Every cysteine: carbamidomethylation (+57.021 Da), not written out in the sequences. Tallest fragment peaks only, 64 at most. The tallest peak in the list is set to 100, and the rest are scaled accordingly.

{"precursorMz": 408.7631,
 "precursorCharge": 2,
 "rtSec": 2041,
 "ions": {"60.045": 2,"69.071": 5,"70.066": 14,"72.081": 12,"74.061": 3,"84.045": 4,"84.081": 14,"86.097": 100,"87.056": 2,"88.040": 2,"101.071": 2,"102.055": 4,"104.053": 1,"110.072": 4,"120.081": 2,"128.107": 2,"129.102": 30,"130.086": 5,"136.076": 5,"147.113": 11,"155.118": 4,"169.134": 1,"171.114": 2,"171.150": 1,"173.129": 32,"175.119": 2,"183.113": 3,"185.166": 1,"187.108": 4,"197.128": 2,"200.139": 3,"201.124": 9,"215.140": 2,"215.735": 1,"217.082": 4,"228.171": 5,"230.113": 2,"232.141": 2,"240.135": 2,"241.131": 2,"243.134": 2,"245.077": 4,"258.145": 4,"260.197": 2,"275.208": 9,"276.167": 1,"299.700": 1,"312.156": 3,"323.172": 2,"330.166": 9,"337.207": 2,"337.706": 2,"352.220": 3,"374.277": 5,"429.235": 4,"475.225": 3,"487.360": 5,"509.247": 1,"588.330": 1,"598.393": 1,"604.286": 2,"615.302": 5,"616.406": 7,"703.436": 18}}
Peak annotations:
y1: 147.113
y2: 260.197
y4: 487.360
y5: 616.406
b2: 201.124
b3: 330.166
b4: 429.235
y1-18: 129.102
y1-17: 130.086
y5-18: 598.393
y5-18^2: 299.700
b2-18: 183.113
b3-18: 312.156
a1: 74.061
a2: 173.129
VK internal: 228.171
immonium V: 72.081
immonium E-18: 84.045
immonium K-17: 84.081
immonium L/I: 86.097
immonium E: 102.055
Shortlist: {"TVEVKLK": "highly likely, 95%"}
Mods: none | Elemental formula: C37H69N9O11 | Bonds covered: 5 of 6 | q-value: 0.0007 | Taxon: Segatella baroniae | Order taken from the database: T1-V2

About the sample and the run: Origin (species): Segatella baroniae B14. Experimental condition: strain: B14; material: cells; medium: M2-B. The proteins were cleaved with trypsin. For these measurements the instrument was Q Exactive HF and fragmentation was done by HCD.